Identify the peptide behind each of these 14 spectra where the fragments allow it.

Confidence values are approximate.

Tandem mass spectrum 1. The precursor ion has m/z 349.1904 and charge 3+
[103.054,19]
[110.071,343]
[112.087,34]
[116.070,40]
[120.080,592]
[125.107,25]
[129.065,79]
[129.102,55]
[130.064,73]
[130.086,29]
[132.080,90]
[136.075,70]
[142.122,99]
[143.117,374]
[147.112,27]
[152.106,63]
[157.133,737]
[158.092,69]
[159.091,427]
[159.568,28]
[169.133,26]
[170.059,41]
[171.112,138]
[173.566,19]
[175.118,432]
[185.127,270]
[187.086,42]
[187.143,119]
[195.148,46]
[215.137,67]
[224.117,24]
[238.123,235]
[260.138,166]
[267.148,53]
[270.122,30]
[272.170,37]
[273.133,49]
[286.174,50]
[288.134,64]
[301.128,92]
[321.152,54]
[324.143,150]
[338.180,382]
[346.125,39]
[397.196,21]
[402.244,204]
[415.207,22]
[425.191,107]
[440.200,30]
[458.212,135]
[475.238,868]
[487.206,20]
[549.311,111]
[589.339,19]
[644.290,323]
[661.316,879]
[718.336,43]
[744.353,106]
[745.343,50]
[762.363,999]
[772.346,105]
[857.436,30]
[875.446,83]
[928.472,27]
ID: VALTWHYR
Match confidence: near certain, 99%
Mods: none
Elemental formula: C50H72N14O11
Monoisotopic mass: 1044.5505 Da
Matched intensity: 79%
Precursor neutral mass: 1044.549 Da
Fragment ions:
175.118: y(1)
338.180: y(2)
475.238: y(3)
238.123: y(3)^2
661.316: y(4)
762.363: y(5)
875.446: y(6)
171.112: b(2)
158.092: y(1)-17
321.152: y(2)-17
458.212: y(3)-17
644.290: y(4)-17
744.353: y(5)-18
745.343: y(5)-17
857.436: y(6)-18
928.472: y(7)-18
143.117: a(2)
157.133: internal AL-28
185.127: internal AL
187.143: internal LT-28
215.137: internal LT
260.138: internal TW-28
270.122: internal TW-18
273.133: internal HY-28
286.174: internal ALT
288.134: internal TW
301.128: internal HY
324.143: internal WH
425.191: internal TWH
487.206: internal WHY
110.071: immonium H
112.087: immonium R-17
136.075: immonium Y
159.091: immonium W

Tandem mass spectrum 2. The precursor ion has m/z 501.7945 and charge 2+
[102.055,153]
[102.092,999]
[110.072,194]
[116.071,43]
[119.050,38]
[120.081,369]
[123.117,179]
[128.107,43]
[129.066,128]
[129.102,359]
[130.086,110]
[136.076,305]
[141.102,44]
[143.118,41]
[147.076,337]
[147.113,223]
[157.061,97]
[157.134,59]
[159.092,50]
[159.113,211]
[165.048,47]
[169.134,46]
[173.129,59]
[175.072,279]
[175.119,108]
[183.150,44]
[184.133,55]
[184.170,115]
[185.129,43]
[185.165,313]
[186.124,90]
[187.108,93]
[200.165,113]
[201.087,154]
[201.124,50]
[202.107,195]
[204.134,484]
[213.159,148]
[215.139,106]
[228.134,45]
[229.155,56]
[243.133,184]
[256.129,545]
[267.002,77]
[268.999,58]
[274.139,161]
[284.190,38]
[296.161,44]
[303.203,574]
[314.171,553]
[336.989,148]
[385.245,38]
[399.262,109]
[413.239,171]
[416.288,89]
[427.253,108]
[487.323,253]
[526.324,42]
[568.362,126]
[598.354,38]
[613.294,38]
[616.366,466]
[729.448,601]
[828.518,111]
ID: SSVLEAIVGK
Match confidence: near certain, 99%
Mods: none
Elemental formula: C44H79N11O15
Monoisotopic mass: 1001.5757 Da
Matched intensity: 63%
Precursor neutral mass: 1001.574 Da
Fragment ions:
147.113: y(1)
204.134: y(2)
303.203: y(3)
416.288: y(4)
487.323: y(5)
616.366: y(6)
729.448: y(7)
828.518: y(8)
175.072: b(2)
274.139: b(3)
129.102: y(1)-18
130.086: y(1)-17
186.124: y(2)-18
187.108: y(2)-17
399.262: y(4)-17
598.354: y(6)-18
157.061: b(2)-18
256.129: b(3)-18
147.076: a(2)
157.134: internal AI-28
185.129: internal AI
185.165: internal VL-28
201.087: internal EA
213.159: internal VL
215.139: internal LE-28
243.133: internal LE
296.161: internal LEA-18
314.171: internal LEA
413.239: internal VLEA
427.253: internal LEAI
102.055: immonium E

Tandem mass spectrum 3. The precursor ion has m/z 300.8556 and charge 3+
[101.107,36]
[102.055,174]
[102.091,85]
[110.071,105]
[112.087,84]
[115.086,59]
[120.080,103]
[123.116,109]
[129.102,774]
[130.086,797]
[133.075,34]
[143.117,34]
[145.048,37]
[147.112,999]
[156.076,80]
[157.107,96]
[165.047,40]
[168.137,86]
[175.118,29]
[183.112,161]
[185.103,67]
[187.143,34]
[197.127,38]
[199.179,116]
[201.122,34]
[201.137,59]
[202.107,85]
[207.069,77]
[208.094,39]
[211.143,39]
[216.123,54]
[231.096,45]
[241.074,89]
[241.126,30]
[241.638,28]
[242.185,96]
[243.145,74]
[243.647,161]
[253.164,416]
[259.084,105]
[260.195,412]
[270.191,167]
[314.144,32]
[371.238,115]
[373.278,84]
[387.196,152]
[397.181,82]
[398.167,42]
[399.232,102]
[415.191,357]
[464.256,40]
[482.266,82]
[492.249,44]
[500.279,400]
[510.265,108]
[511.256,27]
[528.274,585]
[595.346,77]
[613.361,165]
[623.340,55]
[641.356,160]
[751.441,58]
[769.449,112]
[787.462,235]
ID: LREELLK
Match confidence: likely, 70%
Lower-ranked matches: RLEEIIK, long shot, 25%
More than one peptide fits the precursor and some of the fragments.
Precursor neutral mass: 899.545 Da
Fragment ions, taking the likeliest candidate:
147.112: y(1)
260.195: y(2)
373.278: y(3)
187.143: y(3)^2
787.462: y(6)
270.191: b(2)
399.232: b(3)
528.274: b(4)
641.356: b(5)
129.102: y(1)-18
130.086: y(1)-17
242.185: y(2)-18
769.449: y(6)-18
253.164: b(2)-17
510.265: b(4)-18
371.238: a(3)
500.279: a(4)
613.361: a(5)
397.181: internal REE-18
415.191: internal REE
101.107: immonium K
102.055: immonium E
112.087: immonium R-17

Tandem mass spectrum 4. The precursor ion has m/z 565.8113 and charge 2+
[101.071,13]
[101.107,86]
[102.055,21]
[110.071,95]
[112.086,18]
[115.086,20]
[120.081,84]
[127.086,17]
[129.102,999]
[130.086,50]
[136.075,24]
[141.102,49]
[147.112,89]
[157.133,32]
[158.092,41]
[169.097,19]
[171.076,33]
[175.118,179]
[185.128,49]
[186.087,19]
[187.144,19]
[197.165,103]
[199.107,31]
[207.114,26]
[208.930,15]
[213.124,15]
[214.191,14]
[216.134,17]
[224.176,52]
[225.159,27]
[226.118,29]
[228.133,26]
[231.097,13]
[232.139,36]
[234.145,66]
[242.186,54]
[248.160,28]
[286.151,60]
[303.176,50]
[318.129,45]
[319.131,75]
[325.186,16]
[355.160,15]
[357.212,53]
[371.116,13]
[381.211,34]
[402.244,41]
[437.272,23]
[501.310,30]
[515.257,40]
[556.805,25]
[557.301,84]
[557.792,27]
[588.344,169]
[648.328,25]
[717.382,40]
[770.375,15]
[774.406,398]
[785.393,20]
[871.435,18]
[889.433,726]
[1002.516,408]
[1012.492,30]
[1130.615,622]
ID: KLDGESVVQR
Match confidence: near certain, 99%
Mods: none
Elemental formula: C47H83N15O17
Monoisotopic mass: 1129.6091 Da
Matched intensity: 58%
Precursor neutral mass: 1129.608 Da
Fragment ions:
175.118: y(1)
303.176: y(2)
402.244: y(3)
501.310: y(4)
588.344: y(5)
717.382: y(6)
774.406: y(7)
889.433: y(8)
1002.516: y(9)
242.186: b(2)
357.212: b(3)
158.092: y(1)-17
286.151: y(2)-17
224.176: b(2)-18
225.159: b(2)-17
101.107: a(1)
214.191: a(2)
556.805: precursor-18^2
557.301: precursor-17^2
1130.615: precursor
228.133: internal VQ
101.071: immonium Q
102.055: immonium E
112.086: immonium R-17

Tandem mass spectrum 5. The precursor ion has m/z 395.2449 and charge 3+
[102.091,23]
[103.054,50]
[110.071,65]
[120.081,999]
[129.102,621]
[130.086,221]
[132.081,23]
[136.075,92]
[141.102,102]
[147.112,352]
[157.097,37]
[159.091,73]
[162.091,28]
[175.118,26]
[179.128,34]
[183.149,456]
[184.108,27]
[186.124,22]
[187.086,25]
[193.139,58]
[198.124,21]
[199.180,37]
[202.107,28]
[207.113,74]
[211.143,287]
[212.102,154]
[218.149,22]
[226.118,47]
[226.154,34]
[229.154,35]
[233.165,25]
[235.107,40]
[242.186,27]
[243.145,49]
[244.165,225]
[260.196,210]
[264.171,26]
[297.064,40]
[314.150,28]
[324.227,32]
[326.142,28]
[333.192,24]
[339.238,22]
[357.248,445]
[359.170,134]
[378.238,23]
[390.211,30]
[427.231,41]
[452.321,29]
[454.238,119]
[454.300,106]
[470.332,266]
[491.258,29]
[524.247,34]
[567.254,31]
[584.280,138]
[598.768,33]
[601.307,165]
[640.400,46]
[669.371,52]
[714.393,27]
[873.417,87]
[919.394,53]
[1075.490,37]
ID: KNPNFIIPLK
Match confidence: near certain, 99%
Mods: none
Elemental formula: C57H94N14O13
Monoisotopic mass: 1182.7125 Da
Matched intensity: 73%
Precursor neutral mass: 1182.713 Da
Fragment ions:
147.112: y(1)
260.196: y(2)
357.248: y(3)
179.128: y(3)^2
470.332: y(4)
243.145: b(2)
454.238: b(4)
601.307: b(5)
714.393: b(6)
129.102: y(1)-18
130.086: y(1)-17
242.186: y(2)-18
339.238: y(3)-18
452.321: y(4)-18
226.118: b(2)-17
162.091: b(3)-17^2
584.280: b(5)-17
183.149: internal IP-28
184.108: internal NP-28
211.143: internal IP
212.102: internal NP
324.227: internal IIP
326.142: internal NPN
359.170: internal PNF
120.081: immonium F

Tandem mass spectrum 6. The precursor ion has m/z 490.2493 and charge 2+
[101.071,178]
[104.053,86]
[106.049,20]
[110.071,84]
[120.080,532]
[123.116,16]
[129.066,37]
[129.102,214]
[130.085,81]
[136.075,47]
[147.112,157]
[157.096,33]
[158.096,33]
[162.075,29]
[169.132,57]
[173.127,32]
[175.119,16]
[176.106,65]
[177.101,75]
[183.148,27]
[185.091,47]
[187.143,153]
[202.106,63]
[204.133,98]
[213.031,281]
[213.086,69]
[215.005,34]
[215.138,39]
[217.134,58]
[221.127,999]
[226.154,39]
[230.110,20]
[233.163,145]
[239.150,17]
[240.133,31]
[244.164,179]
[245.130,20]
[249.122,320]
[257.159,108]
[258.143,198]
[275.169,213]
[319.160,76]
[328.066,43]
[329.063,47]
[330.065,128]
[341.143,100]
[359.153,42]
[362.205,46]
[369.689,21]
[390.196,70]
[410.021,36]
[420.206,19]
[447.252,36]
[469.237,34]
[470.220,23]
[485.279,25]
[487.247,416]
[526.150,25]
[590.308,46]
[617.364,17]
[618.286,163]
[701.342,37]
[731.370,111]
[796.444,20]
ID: TFIMPDQK
Match confidence: near certain, 99%
Mods: none
Elemental formula: C44H70N10O13S
Monoisotopic mass: 978.4845 Da
Matched intensity: 65%
Precursor neutral mass: 978.484 Da
Fragment ions:
147.112: y(1)
275.169: y(2)
390.196: y(3)
487.247: y(4)
618.286: y(5)
731.370: y(6)
249.122: b(2)
362.205: b(3)
129.102: y(1)-18
130.085: y(1)-17
257.159: y(2)-18
258.143: y(2)-17
469.237: y(4)-18
470.220: y(4)-17
221.127: a(2)
185.091: internal PD-28
213.086: internal PD
217.134: internal IM-28
245.130: internal IM
341.143: internal PDQ
101.071: immonium Q
104.053: immonium M
120.080: immonium F

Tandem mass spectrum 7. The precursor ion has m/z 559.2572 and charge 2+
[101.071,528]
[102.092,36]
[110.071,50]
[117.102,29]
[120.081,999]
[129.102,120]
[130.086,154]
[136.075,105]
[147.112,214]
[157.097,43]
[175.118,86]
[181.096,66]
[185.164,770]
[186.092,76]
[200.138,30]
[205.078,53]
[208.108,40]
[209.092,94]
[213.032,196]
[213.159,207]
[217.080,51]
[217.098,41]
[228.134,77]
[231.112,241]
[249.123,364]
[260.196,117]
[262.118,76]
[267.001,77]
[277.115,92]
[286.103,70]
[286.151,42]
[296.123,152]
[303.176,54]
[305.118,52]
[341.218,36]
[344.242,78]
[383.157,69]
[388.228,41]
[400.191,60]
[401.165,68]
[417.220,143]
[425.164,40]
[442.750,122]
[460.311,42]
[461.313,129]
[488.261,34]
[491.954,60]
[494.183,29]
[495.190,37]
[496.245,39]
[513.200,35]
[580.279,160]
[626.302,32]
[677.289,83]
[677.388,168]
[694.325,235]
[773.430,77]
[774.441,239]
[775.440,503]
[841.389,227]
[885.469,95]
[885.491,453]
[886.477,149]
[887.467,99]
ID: not identified
Precursor neutral mass: 1116.500 Da

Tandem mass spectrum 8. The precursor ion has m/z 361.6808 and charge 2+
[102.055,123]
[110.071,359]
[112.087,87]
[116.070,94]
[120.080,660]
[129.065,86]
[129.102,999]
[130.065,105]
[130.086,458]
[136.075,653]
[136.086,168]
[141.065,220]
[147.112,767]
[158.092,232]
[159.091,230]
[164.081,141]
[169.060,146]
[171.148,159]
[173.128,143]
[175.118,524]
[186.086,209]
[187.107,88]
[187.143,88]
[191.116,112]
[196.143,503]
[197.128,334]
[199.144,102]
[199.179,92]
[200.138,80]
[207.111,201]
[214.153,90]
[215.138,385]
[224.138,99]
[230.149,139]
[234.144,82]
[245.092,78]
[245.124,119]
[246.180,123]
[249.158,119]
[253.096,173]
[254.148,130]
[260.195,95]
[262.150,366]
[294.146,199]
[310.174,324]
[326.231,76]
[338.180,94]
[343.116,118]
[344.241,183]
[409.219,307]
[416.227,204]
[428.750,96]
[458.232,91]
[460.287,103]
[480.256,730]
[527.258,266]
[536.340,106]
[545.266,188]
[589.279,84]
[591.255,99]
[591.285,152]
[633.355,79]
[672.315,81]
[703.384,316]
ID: no confident match
Precursor neutral mass: 721.347 Da

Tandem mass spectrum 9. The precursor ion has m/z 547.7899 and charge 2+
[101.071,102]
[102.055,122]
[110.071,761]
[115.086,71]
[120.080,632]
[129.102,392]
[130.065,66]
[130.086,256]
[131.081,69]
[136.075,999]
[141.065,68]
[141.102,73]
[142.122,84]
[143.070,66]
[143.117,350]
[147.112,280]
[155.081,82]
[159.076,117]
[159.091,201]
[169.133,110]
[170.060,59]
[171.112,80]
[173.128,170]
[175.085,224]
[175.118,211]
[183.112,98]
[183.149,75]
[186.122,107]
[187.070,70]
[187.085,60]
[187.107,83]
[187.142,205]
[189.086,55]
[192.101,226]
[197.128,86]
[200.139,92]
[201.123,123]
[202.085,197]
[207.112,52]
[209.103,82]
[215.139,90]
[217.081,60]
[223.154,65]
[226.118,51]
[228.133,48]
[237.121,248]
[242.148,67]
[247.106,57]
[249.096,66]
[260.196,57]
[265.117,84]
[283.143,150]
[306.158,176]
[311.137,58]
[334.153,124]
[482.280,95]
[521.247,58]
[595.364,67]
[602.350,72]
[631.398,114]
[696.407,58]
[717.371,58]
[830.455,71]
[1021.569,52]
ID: unassigned
Precursor neutral mass: 1093.565 Da

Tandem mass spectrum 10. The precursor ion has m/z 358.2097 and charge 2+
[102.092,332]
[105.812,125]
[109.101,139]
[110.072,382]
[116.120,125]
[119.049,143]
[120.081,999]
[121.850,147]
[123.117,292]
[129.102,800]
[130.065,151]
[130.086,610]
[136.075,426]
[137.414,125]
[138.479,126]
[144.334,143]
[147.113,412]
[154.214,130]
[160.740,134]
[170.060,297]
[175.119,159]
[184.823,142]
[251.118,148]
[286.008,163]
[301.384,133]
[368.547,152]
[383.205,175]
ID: no peptide assigned
Precursor neutral mass: 714.405 Da

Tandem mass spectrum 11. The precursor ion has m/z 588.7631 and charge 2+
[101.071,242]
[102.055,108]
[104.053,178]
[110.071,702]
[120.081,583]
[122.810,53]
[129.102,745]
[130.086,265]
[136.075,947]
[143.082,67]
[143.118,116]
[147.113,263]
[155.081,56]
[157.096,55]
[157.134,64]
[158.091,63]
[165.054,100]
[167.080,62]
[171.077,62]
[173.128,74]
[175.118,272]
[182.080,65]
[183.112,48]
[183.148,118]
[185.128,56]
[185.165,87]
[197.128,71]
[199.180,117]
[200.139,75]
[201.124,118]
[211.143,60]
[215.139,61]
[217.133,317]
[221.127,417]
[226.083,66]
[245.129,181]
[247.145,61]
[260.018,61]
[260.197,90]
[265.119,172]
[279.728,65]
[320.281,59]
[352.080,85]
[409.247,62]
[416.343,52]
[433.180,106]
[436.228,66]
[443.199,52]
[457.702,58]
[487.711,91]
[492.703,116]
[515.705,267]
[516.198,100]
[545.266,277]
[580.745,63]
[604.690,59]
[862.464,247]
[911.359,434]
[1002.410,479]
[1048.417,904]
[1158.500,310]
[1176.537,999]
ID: unassigned
Precursor neutral mass: 1175.512 Da

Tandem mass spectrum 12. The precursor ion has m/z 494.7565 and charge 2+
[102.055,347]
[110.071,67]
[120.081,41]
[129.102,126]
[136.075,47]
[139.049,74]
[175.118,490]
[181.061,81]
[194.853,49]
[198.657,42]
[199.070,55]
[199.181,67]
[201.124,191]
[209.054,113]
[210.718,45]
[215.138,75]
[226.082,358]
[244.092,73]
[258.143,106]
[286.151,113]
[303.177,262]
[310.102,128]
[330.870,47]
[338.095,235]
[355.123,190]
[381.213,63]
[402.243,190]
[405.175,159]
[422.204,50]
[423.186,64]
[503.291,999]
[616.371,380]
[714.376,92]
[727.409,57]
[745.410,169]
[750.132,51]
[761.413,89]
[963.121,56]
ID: ENELTVQR
Match confidence: near certain, 98%
Mods: none
Elemental formula: C40H69N13O16
Monoisotopic mass: 987.4985 Da
Matched intensity: 67%
Precursor neutral mass: 987.498 Da
Fragment ions:
175.118: y(1)
303.177: y(2)
402.243: y(3)
503.291: y(4)
616.371: y(5)
745.410: y(6)
244.092: b(2)
286.151: y(2)-17
727.409: y(6)-18
226.082: b(2)-18
355.123: b(3)-18
102.055: a(1)
201.124: internal TV
215.138: internal LT

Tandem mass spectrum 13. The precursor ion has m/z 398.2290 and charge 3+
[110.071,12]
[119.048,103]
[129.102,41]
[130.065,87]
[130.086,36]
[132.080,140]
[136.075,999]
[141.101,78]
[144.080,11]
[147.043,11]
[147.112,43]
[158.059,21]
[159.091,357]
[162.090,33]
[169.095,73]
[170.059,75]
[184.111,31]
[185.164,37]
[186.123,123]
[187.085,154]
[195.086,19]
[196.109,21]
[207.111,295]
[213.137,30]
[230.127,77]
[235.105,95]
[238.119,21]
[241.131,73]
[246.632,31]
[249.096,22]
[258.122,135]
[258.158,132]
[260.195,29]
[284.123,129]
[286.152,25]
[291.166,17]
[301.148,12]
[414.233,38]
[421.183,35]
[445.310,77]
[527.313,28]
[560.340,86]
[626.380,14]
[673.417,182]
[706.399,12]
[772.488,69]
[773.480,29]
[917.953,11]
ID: none found
Precursor neutral mass: 1191.665 Da

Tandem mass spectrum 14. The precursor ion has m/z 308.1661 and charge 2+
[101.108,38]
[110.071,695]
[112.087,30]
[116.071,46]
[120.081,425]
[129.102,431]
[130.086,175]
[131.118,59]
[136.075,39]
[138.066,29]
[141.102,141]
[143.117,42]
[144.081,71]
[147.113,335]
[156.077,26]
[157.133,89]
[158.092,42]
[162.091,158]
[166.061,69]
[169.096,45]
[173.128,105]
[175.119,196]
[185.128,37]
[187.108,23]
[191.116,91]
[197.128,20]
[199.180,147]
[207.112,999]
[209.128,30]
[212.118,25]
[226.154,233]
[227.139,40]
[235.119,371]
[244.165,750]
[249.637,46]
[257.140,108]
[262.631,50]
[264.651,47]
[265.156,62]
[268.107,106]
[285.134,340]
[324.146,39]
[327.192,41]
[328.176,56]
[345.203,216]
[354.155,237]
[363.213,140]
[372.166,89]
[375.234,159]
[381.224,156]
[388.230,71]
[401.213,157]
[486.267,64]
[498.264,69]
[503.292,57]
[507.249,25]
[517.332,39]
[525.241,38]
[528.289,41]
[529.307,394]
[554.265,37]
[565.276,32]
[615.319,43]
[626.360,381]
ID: not identified
Precursor neutral mass: 614.318 Da

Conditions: The sample comes from Saccharomycopsis capsularis. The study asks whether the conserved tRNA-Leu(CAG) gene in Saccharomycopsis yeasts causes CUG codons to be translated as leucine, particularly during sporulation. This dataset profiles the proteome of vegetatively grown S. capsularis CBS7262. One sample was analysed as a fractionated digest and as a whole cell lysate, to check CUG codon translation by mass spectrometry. The digestion used trypsin. The instrument was Q Exactive. Where isotope peaks gave a fragment's charge, it was converted to its singly charged m/z.